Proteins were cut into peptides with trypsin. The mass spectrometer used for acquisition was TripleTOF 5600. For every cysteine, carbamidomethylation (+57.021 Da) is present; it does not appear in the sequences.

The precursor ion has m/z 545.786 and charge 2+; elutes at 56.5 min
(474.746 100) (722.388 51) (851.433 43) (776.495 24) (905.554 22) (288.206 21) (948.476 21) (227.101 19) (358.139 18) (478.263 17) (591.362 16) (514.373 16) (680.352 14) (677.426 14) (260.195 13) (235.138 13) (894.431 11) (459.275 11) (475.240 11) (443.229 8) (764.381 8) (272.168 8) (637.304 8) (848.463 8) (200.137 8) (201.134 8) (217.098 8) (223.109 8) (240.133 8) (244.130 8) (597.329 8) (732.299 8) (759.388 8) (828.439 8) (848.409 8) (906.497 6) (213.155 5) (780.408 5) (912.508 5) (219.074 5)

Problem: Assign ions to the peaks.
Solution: {"260.195": "y2", "478.263": "y4", "722.388": "y6", "851.433": "y7", "948.476": "y8", "474.746": "y8^2", "240.133": "b3", "227.101": "internal PE", "358.139": "internal PEM"}

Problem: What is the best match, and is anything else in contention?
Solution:
* AAPEMISMLK (very high)

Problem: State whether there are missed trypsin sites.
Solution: Missed sites: 0.